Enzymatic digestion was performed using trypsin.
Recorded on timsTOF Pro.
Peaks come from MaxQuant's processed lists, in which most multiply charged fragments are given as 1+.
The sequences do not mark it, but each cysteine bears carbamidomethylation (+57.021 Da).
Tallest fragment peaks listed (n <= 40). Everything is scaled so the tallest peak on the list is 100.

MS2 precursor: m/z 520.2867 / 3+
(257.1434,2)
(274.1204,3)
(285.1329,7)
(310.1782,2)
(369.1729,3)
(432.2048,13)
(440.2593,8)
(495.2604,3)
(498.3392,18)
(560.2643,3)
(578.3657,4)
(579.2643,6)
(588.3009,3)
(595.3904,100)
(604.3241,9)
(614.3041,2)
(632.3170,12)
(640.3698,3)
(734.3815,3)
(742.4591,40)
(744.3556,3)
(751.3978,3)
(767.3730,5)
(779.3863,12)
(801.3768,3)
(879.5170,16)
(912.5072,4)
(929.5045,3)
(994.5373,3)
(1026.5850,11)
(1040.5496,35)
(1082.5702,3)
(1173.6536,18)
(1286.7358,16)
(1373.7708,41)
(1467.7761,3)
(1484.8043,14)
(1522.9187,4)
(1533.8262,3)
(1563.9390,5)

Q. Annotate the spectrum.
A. 498.34 (y4), 595.39 (y5), 742.46 (y6), 879.52 (y7), 440.26 (y7++), 1026.59 (y8), 1173.65 (y9), 1286.74 (y10), 1373.77 (y11), 578.37 (y5-NH3), 1484.80 (y12-NH3), 369.17 (b4-NH3), 285.13 (FH internal), 432.20 (FFH internal), 495.26 (SLFF internal)

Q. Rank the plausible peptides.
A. GQSLFFHFPPLLR
Confidence in the match: very high, 99%

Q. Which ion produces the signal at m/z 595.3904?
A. At m/z 595.3904 the ion is y5, which denotes the last 5 residues (PPLLR), charge 1+.